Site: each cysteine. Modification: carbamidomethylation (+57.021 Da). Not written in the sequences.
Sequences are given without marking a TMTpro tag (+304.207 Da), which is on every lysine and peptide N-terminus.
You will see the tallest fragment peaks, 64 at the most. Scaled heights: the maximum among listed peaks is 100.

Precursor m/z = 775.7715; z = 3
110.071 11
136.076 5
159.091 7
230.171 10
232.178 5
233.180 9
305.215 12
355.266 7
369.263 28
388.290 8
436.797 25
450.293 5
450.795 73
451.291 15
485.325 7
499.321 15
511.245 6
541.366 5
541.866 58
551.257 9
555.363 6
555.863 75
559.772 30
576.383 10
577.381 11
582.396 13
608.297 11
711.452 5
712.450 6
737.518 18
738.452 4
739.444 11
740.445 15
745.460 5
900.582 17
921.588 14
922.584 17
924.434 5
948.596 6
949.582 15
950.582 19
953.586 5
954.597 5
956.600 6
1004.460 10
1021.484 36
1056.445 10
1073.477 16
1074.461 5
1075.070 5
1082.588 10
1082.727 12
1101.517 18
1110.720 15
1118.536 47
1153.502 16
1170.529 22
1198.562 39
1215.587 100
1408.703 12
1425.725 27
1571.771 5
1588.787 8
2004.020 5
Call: KYPLPPPSGR(me2)YNWN (moderate, 80%) / other (very weak, 20%)
Observed mass: 2324.293 Da
Fragment matches: 136.08 [imm Y], 159.09 [imm W], 305.22 [cleaved tag], 369.26 [b1 2+], 450.80 [b2 2+], 499.32 [b3 2+], 511.25 [y8 2+], 551.26 [y9-NH3 2+], 555.86 [b4 2+], 559.77 [y9 2+], 608.30 [y10 2+], 737.52 [b1], 900.58 [b2], 924.43 [y7], 1004.46 [y8-NH3], 1021.48 [y8], 1082.73 [a4], 1101.52 [y9-NH3], 1110.72 [b4], 1118.54 [y9], 1198.56 [y10-NH3], 1215.59 [y10], 1408.70 [y12-NH3], 1425.73 [y12], 1571.77 [y13-NH3], 1588.79 [y13]

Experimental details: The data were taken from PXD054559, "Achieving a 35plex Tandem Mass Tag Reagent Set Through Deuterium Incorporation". Sample source (organism): Homo sapiens. The proteins had been digested by trypsin. The fragments were produced by HCD.